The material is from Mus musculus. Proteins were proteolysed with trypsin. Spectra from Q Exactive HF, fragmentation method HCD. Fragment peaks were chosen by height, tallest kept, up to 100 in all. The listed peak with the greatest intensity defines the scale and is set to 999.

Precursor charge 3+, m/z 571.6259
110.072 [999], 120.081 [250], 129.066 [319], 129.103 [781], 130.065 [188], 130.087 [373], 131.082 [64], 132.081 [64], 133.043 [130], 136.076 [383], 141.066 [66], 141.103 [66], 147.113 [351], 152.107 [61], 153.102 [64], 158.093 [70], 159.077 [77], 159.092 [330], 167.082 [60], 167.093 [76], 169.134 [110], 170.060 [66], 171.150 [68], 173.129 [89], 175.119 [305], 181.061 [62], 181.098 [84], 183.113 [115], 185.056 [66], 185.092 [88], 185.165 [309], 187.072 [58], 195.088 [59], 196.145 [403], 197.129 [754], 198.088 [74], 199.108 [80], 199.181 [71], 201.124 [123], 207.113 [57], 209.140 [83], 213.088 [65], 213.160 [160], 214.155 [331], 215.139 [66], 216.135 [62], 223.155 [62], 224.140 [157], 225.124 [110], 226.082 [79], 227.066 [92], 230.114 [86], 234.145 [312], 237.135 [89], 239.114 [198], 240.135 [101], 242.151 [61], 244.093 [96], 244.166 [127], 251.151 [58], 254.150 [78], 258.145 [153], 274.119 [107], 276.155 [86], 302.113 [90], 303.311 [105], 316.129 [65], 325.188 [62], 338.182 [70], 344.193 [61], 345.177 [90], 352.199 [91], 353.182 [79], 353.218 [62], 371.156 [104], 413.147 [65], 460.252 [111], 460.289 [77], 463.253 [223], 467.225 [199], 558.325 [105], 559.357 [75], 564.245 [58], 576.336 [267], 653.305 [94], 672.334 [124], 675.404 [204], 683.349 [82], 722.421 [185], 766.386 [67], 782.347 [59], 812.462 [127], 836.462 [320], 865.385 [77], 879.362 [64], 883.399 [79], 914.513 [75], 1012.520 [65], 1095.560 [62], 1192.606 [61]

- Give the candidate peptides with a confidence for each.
  QIQDWETHVLTQSK
Probability: 0.99

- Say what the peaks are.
  147.113,y1+
234.145,y2+
463.253,y4+
576.336,y5+
675.404,y6+
812.462,y7+
672.334,y11++
242.151,b2+
129.103,y1-H2O+
130.087,y1-NH3+
216.135,y2-H2O+
344.193,y3-H2O+
345.177,y3-NH3+
558.325,y5-H2O+
224.140,b2-H2O+
225.124,b2-NH3+
352.199,b3-H2O+
353.182,b3-NH3+
467.225,b4-H2O+
653.305,b5-H2O+
782.347,b6-H2O+
883.399,b7-H2O+
214.155,a2+
338.182,internal THV
110.072,imm(H)
159.092,imm(W)